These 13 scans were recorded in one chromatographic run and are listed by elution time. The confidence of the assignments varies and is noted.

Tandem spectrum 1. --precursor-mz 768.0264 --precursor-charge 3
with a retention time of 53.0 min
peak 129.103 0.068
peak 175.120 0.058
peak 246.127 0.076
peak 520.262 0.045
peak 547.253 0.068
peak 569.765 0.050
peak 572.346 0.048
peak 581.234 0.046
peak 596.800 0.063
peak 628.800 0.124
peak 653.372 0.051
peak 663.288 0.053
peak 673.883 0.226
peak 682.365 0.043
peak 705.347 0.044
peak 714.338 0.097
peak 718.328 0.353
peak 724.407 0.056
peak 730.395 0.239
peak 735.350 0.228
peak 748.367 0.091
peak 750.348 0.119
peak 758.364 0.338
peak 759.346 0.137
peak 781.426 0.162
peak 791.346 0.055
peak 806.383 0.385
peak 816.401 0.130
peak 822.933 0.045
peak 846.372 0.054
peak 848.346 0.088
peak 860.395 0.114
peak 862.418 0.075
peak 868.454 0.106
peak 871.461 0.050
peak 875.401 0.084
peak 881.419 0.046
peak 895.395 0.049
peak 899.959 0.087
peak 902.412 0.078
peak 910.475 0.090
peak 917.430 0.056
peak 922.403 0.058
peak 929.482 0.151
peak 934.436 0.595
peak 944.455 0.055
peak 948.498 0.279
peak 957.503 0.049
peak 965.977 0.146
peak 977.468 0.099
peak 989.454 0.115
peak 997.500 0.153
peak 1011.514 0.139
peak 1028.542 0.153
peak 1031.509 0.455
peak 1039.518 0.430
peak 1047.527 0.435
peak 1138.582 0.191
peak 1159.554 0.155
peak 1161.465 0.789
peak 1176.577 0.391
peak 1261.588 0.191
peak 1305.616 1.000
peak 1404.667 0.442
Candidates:
* SRQPALEQEVPESGEDGEDAR via the M+3 peak [likely, 80%]
Observed mass: 2301.057 Da (M+3 peak)
Fragment ions:
1161.465  y11+
1039.518  b9+
1138.582  b10+
910.475  b8+
848.346  y8+
547.253  y5+
175.120  y1+
653.372  b6+
581.234  y11++
520.262  b9++

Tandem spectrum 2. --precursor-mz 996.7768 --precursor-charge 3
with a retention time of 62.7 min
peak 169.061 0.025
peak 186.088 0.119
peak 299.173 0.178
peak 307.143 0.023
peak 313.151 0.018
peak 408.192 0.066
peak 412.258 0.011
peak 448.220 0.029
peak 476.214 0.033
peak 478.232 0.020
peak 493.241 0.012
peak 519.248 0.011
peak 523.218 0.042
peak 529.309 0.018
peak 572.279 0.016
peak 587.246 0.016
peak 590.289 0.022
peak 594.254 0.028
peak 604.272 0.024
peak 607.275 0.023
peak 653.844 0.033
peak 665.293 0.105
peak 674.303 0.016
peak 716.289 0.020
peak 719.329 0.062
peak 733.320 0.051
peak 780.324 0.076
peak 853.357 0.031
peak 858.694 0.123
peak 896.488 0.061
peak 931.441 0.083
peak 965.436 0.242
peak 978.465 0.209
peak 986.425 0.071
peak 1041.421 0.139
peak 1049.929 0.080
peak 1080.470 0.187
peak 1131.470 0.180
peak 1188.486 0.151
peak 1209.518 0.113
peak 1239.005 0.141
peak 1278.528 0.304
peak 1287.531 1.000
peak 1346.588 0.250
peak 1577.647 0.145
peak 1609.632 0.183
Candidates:
* GQILPTNYQETYC(cam)AHEDGKDAADTC(cam)K via the M+3 peak [near certain, 99%]
PTMs: carbamidomethylation on C13 and carbamidomethylation on C25
Bonds covered: 18 of 25
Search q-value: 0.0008
Taxon: Toxoplasma gondii
Observed mass: 2987.309 Da (M+3 peak)
Fragment ions:
1287.531  y22++
1278.528  y22-H2O++
1346.588  y12+
965.436  y9+
1080.470  y10+
1131.470  y19++
299.173  b3+
1188.486  y20++
1577.647  y14+
1239.005  y21++
1041.421  y18-NH3++
186.088  b2+
1209.518  y11+
665.293  y6+
1049.929  y18++
780.324  y7+
408.192  y3+
733.320  int. PTNYQE
523.218  y4+
476.214  int. PTNY
594.254  y5+
169.061  b2-NH3+
604.272  int. PTNYQ
307.143  y2+
313.151  int. PTN
412.258  b4+

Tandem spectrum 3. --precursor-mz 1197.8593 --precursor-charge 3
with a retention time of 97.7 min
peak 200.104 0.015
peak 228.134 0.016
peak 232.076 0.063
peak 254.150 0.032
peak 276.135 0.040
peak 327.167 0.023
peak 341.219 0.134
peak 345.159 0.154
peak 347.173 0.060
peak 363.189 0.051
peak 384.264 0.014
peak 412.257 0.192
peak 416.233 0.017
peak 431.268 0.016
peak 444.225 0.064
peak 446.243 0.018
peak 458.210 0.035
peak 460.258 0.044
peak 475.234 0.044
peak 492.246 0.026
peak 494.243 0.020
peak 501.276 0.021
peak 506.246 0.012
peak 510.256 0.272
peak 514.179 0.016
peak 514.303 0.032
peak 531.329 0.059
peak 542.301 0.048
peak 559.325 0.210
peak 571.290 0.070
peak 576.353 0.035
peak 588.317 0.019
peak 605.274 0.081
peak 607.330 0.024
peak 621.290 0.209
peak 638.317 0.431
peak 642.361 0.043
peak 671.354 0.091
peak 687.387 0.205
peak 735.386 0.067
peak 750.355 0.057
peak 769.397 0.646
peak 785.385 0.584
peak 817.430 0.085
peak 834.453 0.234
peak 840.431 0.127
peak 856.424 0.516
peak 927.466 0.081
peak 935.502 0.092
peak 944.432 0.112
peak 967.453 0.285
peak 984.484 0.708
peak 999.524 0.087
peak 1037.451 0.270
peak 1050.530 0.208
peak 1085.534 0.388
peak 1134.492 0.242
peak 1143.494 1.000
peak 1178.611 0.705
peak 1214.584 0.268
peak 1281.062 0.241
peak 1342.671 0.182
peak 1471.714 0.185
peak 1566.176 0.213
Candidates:
* AC(cam)LVQVEDDGFAPDADDDADEKETGSAPGGGPAASR via the M+1 peak [very likely, 90%]
PTMs: carbamidomethylation on C2
Bonds covered: 16 of 35
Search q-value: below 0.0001
Taxon: Toxoplasma gondii
Observed mass: 3590.556 Da (M+1 peak)
Fragment ions:
1143.494  y24++
984.484  y12+
769.397  y9+
1085.534  y13+
967.453  y12-NH3+
1037.451  y22++
1214.584  y14+
1134.492  y24-H2O++
1281.062  y27++
1471.714  y16+
1342.671  y15+
345.159  b3+
341.219  int. LVQ
840.431  y10+
671.354  b6+
927.466  y11+
444.225  b4+
232.076  b2+
276.135  int. GFA
327.167  int. PAAS
501.276  y5+
416.233  a4+
228.134  int. VQ
514.179  int. PDADD

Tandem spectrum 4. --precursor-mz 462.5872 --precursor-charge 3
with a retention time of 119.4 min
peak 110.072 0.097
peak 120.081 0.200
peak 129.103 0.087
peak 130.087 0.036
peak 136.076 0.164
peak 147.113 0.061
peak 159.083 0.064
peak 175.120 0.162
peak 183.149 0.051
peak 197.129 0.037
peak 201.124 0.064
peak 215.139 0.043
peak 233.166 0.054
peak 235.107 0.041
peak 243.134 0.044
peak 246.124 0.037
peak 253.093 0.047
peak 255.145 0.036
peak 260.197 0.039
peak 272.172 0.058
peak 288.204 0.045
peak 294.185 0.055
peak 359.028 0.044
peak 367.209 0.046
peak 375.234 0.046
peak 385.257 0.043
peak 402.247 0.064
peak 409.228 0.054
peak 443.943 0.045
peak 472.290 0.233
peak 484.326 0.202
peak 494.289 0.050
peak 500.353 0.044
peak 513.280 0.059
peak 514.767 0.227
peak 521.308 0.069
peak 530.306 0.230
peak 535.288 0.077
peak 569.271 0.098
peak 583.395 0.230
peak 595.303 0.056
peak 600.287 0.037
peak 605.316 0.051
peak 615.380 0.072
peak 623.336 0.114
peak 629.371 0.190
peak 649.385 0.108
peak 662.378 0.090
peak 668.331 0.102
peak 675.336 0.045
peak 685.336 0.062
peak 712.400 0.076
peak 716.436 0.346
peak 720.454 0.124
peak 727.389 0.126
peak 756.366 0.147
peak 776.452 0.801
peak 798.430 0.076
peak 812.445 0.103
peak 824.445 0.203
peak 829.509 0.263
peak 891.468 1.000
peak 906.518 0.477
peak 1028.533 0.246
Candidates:
* VGSLHDFVQNLR via the M+1 peak [near certain, 99%]
PTMs: none
Bonds covered: 8 of 11
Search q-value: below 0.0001
Taxon: Toxoplasma gondii
Observed mass: 1384.740 Da (M+1 peak)
Fragment ions:
891.468  y7+
776.452  y6+
1028.533  y8+
530.306  y4+
514.767  y8++
120.081  imm(F)
629.371  y5+
175.120  y1+
756.366  b7+
110.072  imm(H)
129.103  a2+
402.247  y3+
201.124  int. SL
513.280  y4-NH3+
253.093  int. HD
288.204  y2+

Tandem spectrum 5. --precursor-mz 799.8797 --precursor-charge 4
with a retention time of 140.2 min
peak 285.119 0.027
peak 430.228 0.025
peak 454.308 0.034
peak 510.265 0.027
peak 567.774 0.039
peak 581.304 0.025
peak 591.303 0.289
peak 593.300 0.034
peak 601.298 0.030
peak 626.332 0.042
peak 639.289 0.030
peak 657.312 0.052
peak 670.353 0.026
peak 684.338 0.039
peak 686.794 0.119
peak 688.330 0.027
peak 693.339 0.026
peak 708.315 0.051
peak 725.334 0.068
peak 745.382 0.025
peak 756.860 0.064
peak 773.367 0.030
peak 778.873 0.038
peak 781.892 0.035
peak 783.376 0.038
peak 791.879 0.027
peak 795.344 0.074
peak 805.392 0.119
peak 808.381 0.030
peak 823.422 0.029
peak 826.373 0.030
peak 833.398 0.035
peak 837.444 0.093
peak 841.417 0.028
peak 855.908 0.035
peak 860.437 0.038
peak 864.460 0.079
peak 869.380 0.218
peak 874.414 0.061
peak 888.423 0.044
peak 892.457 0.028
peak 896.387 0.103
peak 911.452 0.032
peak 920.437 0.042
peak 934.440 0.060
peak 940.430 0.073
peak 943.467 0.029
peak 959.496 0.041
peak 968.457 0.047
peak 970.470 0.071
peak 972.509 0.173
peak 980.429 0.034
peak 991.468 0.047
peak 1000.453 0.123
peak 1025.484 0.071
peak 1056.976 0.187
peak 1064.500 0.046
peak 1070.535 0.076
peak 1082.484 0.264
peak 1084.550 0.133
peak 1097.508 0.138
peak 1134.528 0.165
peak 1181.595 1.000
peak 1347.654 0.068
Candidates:
* IAMGVETPNGLNC(cam)EFLTVDHKPDM(ox)PHEK via the M+1 peak [likely, 70%]
* IAMGVETPN(deam)GLNC(cam)EFLTVDHKPDM(ox)PHEK [long shot, 15%]
A deamidated peptide is hard to tell from a heavier isotope of the unmodified one.
Taxon: Toxoplasma gondii
Observed mass: 3195.490 Da (M+1 peak)
Fragment ions for the leading candidate:
869.380  y7+
1056.976  y17++
1134.528  y9+
1070.535  y9-CH4SO+
970.470  b10+
725.334  y12++
657.312  y5+
684.338  b7-H2O+
567.774  y9++
781.892  y13++
593.300  y5-CH4SO+
601.298  b6+
639.289  y5-H2O+
773.367  y13-NH3++
510.265  y4+
693.339  y12-CH4SO++

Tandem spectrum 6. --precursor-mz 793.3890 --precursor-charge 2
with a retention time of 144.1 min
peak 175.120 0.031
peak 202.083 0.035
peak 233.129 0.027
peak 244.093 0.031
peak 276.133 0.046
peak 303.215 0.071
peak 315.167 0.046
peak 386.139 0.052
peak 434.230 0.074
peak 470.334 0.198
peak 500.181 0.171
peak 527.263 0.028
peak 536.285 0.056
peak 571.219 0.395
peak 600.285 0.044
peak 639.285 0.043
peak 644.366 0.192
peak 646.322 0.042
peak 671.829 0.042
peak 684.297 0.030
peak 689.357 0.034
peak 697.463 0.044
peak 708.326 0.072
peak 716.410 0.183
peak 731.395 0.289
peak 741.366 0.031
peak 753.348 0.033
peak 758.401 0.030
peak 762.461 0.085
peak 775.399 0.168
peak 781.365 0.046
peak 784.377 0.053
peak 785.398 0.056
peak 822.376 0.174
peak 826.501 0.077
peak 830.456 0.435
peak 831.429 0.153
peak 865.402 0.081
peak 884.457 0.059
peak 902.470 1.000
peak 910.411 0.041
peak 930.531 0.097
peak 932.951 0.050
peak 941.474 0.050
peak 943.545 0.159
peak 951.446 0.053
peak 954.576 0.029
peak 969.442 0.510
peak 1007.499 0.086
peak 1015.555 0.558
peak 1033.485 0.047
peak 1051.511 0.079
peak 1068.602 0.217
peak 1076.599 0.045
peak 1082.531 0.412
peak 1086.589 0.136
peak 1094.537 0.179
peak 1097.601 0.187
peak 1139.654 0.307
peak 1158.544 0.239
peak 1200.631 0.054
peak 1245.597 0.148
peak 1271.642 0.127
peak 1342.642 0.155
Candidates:
* C(pyrocam)LENAIADANIDKR [likely, 70%]
Observed mass: 1584.763 Da
Fragment ions:
902.470  y8+
1015.555  y9+
571.219  b5+
716.410  y6+
500.181  b4+
831.429  y7+
1086.589  y10+
303.215  y2+
884.457  y8-H2O+
1200.631  y11+
784.377  prec-H2O++
386.139  b3+
175.120  y1+
684.297  b6+

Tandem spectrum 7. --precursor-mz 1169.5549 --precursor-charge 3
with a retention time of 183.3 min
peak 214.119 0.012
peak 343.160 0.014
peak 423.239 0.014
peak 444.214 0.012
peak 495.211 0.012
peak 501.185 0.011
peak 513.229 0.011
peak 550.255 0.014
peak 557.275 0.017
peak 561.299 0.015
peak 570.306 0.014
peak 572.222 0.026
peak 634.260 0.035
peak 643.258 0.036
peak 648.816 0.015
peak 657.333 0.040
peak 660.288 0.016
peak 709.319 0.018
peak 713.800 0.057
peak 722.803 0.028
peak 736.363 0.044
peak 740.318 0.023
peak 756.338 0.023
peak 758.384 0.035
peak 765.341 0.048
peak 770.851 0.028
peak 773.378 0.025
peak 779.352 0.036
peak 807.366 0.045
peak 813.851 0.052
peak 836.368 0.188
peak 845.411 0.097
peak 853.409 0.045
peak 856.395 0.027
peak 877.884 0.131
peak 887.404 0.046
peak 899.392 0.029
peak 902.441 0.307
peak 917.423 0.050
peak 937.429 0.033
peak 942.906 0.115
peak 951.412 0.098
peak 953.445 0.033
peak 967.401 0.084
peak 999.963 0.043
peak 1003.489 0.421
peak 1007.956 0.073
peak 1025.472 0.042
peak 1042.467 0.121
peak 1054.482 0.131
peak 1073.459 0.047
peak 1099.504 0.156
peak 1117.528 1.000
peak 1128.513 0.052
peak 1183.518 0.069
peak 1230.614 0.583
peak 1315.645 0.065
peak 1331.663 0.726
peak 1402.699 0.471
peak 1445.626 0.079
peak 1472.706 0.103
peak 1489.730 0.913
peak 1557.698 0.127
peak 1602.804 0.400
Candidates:
* AAAETSEKEHEC(cam)TLNTELSATLNTGSTSFTFR via the M+3 peak [near certain, 99%]
PTMs: carbamidomethylation on C12
Bonds covered: 23 of 31
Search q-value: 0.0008
Taxon: Toxoplasma gondii
Observed mass: 3505.643 Da (M+3 peak)
Fragment ions:
1117.528  y10+
1489.730  y14+
1331.663  y12+
1230.614  y11+
1402.699  y13+
1003.489  y9+
1602.804  y15+
902.441  y8+
836.368  b15++
1099.504  y10-H2O+
877.884  b16-H2O++
1054.482  b10+
1557.698  b14+
1042.467  b19-H2O++
942.906  b17-NH3++
1472.706  y14-NH3+
951.412  b17++
845.411  y7+
1007.956  b18++
1183.518  b11+
713.800  b13-H2O++
1128.513  b21-H2O++
917.423  b9+
736.363  y14-H2O++
657.333  y5+
779.352  b14++
758.384  y6+
722.803  b13++
660.288  b7+
423.239  y3+
570.306  y4+
343.160  b4+
550.255  y10-H2O++
444.214  b5+
214.119  b3+
513.229  b6-H2O+

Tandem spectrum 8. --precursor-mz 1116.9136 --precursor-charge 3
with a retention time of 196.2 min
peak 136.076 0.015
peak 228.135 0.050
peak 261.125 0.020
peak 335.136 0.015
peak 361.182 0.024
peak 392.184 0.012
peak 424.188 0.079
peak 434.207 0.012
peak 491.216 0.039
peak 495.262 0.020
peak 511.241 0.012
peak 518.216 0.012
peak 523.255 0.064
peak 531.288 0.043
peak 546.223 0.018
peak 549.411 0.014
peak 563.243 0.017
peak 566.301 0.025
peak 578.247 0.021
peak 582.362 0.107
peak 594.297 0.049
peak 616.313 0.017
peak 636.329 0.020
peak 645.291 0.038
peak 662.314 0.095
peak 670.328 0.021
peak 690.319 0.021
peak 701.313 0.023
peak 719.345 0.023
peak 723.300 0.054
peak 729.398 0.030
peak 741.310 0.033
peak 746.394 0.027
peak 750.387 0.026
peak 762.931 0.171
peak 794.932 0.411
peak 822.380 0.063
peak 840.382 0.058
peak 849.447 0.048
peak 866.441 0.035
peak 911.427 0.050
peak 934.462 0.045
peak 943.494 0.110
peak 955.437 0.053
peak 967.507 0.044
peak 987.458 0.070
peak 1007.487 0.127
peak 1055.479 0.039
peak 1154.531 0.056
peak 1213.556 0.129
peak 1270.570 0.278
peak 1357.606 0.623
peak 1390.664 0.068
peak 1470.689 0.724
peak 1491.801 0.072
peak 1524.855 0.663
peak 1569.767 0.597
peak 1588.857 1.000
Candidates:
* INVPYYVAPTYESYVPPGGTVITHM(ox)PPQIK via the M+1 peak [very likely, 90%]
PTMs: oxidation on M25
Bonds covered: 8 of 29
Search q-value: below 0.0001
Taxon: Toxoplasma gondii
Observed mass: 3347.719 Da (M+1 peak)
Fragment ions:
1588.857  y15+
1524.855  y15-CH4SO+
794.932  y15++
762.931  y15-CH4SO++
582.362  y5+
424.188  int. PYY
1491.801  y14+
523.255  int. VPYY
228.135  b2+
594.297  int. PYYVA
849.447  b7+
967.507  y8+
491.216  int. PTYE
741.310  int. PTYESY
729.398  y6+
750.387  b6+
578.247  int. PTYES
136.076  imm(Y)

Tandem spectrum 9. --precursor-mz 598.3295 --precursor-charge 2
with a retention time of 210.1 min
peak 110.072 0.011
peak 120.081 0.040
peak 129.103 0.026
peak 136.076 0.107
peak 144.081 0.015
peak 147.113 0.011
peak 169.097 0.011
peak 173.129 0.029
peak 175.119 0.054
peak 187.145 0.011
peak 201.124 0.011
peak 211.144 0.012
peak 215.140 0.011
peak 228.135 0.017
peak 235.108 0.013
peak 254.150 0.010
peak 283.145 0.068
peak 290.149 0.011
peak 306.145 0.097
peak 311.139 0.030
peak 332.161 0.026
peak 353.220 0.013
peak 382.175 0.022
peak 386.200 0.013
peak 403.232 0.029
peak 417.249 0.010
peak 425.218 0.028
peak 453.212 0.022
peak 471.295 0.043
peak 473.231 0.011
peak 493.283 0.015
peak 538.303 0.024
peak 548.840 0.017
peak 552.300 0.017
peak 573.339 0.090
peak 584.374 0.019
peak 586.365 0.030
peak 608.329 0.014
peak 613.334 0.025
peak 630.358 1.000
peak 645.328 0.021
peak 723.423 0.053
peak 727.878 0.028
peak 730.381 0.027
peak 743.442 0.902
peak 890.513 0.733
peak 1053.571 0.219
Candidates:
* AAYFLGGLLDR [near certain, 99%]
PTMs: none
Precursor mass error: +4.0 ppm
Bonds covered: 8 of 10
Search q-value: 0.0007
Taxon: Toxoplasma gondii
Observed mass: 1194.644 Da
Termini: one end was not made by the enzyme
Fragment ions:
630.358  y6+
743.442  y7+
890.513  y8+
1053.571  y9+
136.076  imm(Y)
306.145  b3+
573.339  y5+
283.145  int. YF-CO
175.119  y1+
120.081  imm(F)
311.139  int. YF
403.232  y3+
425.218  a4+
613.334  y6-NH3+
382.175  int. AYF
453.212  b4+
228.135  int. LGG
235.108  int. AY
386.200  y3-NH3+
290.149  y2+

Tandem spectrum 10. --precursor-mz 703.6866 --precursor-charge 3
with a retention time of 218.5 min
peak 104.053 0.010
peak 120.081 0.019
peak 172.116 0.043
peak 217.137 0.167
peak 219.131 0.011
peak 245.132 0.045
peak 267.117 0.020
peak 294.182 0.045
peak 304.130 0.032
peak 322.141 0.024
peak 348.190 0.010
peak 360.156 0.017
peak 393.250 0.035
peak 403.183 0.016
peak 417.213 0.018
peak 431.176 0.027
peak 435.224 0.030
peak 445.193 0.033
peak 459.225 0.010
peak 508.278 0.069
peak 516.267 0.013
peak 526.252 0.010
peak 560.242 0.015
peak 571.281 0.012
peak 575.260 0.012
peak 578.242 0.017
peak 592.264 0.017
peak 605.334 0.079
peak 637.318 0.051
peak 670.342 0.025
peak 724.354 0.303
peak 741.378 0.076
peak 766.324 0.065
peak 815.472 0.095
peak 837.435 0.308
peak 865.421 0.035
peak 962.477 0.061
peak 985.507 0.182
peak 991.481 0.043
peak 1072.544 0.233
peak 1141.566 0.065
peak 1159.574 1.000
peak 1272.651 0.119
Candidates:
* VPGTDSLAFGSC(cam)TPLPDFVK via the M+1 peak [very likely, 90%]
PTMs: carbamidomethylation on C12
Bonds covered: 6 of 19
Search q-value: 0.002
Taxon: Toxoplasma gondii
Observed mass: 2108.038 Da (M+1 peak)
Fragment ions:
815.472  y7+
605.334  y5+
741.378  b8+
508.278  y4+
393.250  y3+
670.342  b7+
120.081  imm(F)

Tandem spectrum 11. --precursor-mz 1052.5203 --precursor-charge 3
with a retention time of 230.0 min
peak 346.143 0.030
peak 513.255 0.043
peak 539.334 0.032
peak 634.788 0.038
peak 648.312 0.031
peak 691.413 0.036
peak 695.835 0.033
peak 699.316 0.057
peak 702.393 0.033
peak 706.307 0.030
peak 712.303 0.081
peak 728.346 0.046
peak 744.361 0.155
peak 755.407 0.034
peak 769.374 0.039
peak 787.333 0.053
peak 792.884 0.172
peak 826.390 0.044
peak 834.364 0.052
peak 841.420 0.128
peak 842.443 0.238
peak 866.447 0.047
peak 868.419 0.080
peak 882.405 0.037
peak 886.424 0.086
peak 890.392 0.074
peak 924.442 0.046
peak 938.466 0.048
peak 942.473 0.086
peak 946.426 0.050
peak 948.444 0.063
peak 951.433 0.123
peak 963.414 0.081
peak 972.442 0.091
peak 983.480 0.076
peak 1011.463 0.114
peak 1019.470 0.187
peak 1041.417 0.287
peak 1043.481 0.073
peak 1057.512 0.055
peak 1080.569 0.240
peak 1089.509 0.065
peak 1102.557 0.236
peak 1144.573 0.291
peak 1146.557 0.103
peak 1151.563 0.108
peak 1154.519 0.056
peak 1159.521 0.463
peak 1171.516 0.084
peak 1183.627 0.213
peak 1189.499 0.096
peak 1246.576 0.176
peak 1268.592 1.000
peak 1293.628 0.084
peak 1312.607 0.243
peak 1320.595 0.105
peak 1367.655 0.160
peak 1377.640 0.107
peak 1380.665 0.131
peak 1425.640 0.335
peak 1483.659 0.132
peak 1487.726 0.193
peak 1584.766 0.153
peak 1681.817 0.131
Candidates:
* LALETADEVVSVTETIDVPQAC(cam)IADNHSR via the M+2 peak [very likely, 90%]
PTMs: carbamidomethylation on C22
Bonds covered: 8 of 28
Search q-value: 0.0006
Taxon: Toxoplasma gondii
Observed mass: 3154.539 Da (M+2 peak)
Fragment ions:
1268.592  y11+
1367.655  y12+
972.442  y8+
942.473  b9+
1171.516  y10+
1043.481  y9+
699.316  y6+
1154.519  y10-NH3+
513.255  y4+
634.788  y11++

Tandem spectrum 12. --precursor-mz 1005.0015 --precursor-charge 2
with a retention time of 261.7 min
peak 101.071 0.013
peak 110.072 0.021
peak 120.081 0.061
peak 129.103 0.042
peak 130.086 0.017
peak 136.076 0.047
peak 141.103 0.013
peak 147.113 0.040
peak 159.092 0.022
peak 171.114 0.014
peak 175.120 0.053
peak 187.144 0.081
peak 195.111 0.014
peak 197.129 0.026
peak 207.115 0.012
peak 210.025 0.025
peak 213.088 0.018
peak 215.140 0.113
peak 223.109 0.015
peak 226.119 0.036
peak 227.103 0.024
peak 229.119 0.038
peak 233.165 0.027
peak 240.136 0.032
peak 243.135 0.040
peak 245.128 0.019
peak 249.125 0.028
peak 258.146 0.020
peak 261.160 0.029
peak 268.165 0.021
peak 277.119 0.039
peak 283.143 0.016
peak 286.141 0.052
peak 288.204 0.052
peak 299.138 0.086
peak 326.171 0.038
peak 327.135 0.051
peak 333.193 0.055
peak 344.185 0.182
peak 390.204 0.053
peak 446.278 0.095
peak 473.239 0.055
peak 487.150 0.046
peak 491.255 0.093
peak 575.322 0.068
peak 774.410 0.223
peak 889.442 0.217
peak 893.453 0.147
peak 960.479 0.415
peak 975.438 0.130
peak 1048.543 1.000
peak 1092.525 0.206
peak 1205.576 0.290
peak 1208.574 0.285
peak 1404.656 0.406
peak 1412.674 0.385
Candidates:
* TLEFLAQNMADQAELWK via the M+1 peak [near certain, 99%]
PTMs: none
Bonds covered: 12 of 16
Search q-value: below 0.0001
Taxon: Toxoplasma gondii
Observed mass: 2007.988 Da (M+1 peak)
Fragment ions:
960.479  y8+
1404.656  y12+
1205.576  y10+
774.410  y6+
889.442  y7+
344.185  b3+
215.140  b2+
446.278  y3+
491.255  b4+
187.144  a2+
575.322  y4+
120.081  imm(F)
333.193  y2+
473.239  b4-H2O+
390.204  int. LEF
129.103  y1-H2O+
243.135  int. LE
147.113  y1+
277.119  int. EF
326.171  b3-H2O+
261.160  int. FL
249.125  int. EF-CO
233.165  int. FL-CO
197.129  b2-H2O+
159.092  imm(W)
130.086  y1-NH3+
101.071  imm(Q)

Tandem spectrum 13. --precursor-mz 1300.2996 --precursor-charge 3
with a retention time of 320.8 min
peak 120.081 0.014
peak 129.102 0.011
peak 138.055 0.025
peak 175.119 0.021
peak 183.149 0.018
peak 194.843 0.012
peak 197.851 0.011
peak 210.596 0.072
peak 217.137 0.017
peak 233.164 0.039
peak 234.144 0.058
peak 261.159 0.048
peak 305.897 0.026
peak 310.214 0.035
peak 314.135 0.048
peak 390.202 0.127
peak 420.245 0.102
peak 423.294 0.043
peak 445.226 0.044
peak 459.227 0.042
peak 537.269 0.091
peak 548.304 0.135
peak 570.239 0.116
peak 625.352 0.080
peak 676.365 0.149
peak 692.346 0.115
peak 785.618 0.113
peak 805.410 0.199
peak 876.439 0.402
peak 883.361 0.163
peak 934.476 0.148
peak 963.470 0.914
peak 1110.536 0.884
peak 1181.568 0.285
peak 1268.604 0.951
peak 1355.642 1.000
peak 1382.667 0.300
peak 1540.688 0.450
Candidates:
* FLEFISPLVLDAPDTPLDEDEGGASSAFSAEQQSVSK via the M+2 peak [very likely, 90%]
PTMs: none
Bonds covered: 14 of 36
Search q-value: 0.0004
Taxon: Toxoplasma gondii
Observed mass: 3897.877 Da (M+2 peak)
Fragment ions:
1355.642  y13+
1268.604  y12+
963.470  y9+
1110.536  y10+
876.439  y8+
1181.568  y11+
805.410  y7+
676.365  y6+
548.304  y5+
390.202  b3+
570.239  int. PLDED
420.245  y4+
537.269  b4+
234.144  y2+
261.159  b2+
314.135  int. PDT
423.294  int. PLVL
233.164  a2+
310.214  int. PLV
120.081  imm(F)
129.102  y1-H2O+

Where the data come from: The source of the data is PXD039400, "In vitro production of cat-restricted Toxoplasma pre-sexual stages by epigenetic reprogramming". The study's record names Homo sapiens and Toxoplasma gondii RH. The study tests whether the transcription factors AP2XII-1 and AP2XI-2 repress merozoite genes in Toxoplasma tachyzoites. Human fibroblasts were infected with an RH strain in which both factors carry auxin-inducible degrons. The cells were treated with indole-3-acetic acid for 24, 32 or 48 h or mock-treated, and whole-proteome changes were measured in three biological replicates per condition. enzyme=trypsin. Instrument of acquisition: Q Exactive HF.